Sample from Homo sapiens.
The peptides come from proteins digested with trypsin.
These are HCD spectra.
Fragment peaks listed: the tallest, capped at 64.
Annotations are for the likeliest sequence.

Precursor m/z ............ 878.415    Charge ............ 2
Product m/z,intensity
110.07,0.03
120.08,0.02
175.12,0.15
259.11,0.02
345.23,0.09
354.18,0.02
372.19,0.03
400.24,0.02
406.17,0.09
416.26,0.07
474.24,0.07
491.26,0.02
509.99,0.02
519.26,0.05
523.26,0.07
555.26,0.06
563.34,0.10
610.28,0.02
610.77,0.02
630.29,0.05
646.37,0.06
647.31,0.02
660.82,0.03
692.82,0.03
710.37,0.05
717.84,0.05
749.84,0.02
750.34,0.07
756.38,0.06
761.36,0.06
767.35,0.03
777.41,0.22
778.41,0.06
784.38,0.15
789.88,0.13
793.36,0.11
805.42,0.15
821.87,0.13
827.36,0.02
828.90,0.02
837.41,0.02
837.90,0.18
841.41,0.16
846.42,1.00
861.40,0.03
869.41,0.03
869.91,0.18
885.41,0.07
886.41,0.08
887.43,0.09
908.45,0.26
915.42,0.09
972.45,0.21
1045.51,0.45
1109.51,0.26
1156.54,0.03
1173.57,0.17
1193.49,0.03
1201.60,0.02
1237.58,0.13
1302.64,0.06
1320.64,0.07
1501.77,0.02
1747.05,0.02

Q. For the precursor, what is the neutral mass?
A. With 1.00728 as the proton mass, (m/z − 1.00728) × 2 = 1754.815 Da.

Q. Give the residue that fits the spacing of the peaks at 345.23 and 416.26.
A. The separation is 71.03, consistent with alanine (A) at residue mass 71.04.

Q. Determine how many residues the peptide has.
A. It has 15 residues.

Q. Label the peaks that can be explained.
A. 175.12 is y1+, 345.23 is y3+, 416.26 is y4+, 563.34 is y5+, 710.37 is y6+, 841.41 is y7+, 972.45 is y8+, 1109.51 is y9+, 555.26 is y9++, 1237.58 is y10+, 692.82 is y11++, 749.84 is y12++, 793.36 is y13++, 821.87 is y14++, 372.19 is b4+, 519.26 is b5+, 647.31 is b6+, 784.38 is b7+, 915.42 is b8+, 1193.49 is b10+, 646.37 is y6-CH4SO+, 777.41 is y7-CH4SO+, 908.45 is y8-CH4SO+, 1045.51 is y9-CH4SO+, 523.26 is y9-CH4SO++, 1173.57 is y10-CH4SO+, 610.77 is y10-NH3++, 1320.64 is y11-CH4SO+, 660.82 is y11-CH4SO++, 717.84 is y12-CH4SO++, 761.36 is y13-CH4SO++, 789.88 is y14-CH4SO++, 354.18 is b4-H2O+, 630.29 is b6-NH3+, 767.35 is b7-NH3+, 491.26 is a5+, 756.38 is a7+, 887.43 is a8+, 846.42 is prec-CH4SO++, 869.41 is prec-H2O++, 869.91 is prec-NH3++, 259.11 is internal GSN, 406.17 is internal GSNF, 110.07 is imm. H, 120.08 is imm. F

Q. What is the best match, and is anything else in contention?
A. IGSNFQHMMM[+15.9949]FAGLR (98%)

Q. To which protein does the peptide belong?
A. Sodium/hydrogen exchanger 6 (SLC9A6, Q92581), residues 476 to 490.

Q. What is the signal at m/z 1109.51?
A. It is y9+ at m/z 1109.51: the last 9 residues (HMMMFAGLR), charge 1+.

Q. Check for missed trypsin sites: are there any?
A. None.

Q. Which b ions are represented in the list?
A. b4, b5, b6, b7, b8 and b10.